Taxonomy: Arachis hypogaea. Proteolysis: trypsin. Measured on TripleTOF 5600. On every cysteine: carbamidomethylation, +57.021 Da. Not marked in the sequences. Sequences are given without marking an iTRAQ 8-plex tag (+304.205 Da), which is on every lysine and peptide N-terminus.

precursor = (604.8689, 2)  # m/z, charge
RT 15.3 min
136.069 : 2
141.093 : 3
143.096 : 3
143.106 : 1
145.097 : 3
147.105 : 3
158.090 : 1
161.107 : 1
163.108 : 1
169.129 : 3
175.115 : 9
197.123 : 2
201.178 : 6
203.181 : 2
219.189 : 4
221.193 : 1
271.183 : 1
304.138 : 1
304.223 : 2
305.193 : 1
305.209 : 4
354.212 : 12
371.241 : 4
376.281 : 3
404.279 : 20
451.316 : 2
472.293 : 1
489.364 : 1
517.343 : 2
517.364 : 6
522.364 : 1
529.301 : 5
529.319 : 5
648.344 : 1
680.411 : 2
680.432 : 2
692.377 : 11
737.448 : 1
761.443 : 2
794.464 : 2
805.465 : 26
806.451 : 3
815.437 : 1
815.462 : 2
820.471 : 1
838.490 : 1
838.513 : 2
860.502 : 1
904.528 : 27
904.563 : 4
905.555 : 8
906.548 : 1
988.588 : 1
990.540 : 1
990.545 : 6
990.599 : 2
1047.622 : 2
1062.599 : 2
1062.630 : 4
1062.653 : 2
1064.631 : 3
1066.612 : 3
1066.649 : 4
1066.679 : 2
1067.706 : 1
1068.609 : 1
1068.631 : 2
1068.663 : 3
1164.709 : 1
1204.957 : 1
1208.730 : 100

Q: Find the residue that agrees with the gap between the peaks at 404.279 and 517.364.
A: Measured gap 113.085 versus residue mass 113.084: a match to leucine or isoleucine (L/I).

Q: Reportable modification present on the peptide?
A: Modifications to report: none.

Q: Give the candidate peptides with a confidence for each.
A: VLYGTPVR
Match probability: 0.99

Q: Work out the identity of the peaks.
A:
158.090 y1-NH3
175.115 y1
354.212 y3-NH3
371.241 y3
376.281 a1
404.279 b1
472.293 y4
489.364 a2
517.364 b2
529.301 y5
680.432 b3
692.377 y6
737.448 b4
805.465 y7
820.471 b5-H2O
838.490 b5
1208.730 precursor

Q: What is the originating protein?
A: Galactose-binding lectin (DS421_19g665060, A0A6B9VBU0), residues 72 to 79 (shared; other genes: 1).

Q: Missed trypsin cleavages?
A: Missed cleavages: none.

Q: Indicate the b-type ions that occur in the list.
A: b1, b2, b3, b4 and b5.

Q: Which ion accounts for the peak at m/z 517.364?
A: m/z 517.364 corresponds to b2, i.e. the first 2 residues (VL), charge 1+.